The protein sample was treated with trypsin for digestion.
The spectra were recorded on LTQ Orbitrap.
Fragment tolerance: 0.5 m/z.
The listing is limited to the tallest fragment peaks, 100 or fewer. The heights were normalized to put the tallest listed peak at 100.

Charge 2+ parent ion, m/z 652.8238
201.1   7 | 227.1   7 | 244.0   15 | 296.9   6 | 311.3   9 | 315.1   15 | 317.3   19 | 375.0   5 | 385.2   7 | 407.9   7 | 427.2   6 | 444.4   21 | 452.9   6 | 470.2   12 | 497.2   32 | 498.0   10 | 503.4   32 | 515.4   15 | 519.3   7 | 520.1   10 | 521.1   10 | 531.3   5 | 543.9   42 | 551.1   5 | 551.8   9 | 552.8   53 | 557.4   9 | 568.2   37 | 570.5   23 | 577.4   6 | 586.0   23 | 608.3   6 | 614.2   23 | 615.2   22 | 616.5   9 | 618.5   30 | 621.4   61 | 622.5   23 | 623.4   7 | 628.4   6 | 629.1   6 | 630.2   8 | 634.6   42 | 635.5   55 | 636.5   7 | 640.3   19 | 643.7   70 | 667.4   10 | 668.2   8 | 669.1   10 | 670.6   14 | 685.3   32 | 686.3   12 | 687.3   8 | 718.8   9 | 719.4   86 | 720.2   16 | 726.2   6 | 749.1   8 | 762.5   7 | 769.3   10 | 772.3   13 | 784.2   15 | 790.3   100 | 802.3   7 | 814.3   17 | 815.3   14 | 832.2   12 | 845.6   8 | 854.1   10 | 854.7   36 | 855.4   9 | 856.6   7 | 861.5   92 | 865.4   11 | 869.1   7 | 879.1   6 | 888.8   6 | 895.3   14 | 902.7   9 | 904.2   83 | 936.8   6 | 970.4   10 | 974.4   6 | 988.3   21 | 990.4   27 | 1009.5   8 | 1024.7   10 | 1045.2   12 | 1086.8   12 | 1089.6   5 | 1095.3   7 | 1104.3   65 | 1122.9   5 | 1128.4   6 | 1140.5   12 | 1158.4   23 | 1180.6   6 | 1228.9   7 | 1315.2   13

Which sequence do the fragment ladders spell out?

The neutral mass is 1303.633 Da for the 2+ precursor at m/z 652.8238.

y ions: C-terminus first, starting mass water plus a proton (19.018):
y(n) 317.3: +298.3 = residues left unassigned
y(n) 503.4: +186.1 = W
y(n) 618.5: +115.1 = D
y(n) 719.4: +100.9 = T
y(n) 790.3: +70.9 = A
y(n) 861.5: +71.2 = A
y(n) 990.4: +128.9 = E
y(n) 1104.3: +113.9 = N
Beyond the last y ion, up to the whole peptide (MH+): 200.3 = a gap consistent with A + E, or L/I + S, or T + V

Reading from the N-terminal end, the b series starts at a proton (1.007):
b2 201.1: +200.1 = a gap consistent with A + E, or L/I + S, or T + V
b3 315.1: +114.0 = N
b4 444.4: +129.3 = E
b5 515.4: +71.0 = A
b(n) 802.3: +286.9 = a gap consistent with M + R, or T + W
b(n) 988.3: +186.0 = W
b(n) 1158.4: +170.1 = a gap consistent with A + V, or G + L/I
From the last b ion to the whole peptide (MH+, less water): 128.2 = K/Q

Combined: [200.1]NEAATDW[170.1](K/Q). These steps give only the mass of each gap.

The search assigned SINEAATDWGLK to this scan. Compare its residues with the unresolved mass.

200.1 = SI (calculated 200.116)
170.1 = GL (calculated 170.106)
Whole peptide: calculated 1303.641 Da, measured 1303.633.

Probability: 99%
Peaks accounted for:
- 317.3: y3
- 503.4: y4
- 618.5: y5
- 719.4: y6
- 790.3: y7
- 861.5: y8
- 990.4: y9
- 1104.3: y10
- 552.8: y10^2
- 201.1: b2
- 315.1: b3
- 444.4: b4
- 515.4: b5
- 802.3: b8
- 988.3: b9
- 1158.4: b11
- 427.2: b4-17
- 497.2: b5-18
- 568.2: b6-18
- 784.2: b8-18
- 970.4: b9-18
- 1140.5: b11-18
- 643.7: precursor-18^2
- 720.2: y6 13C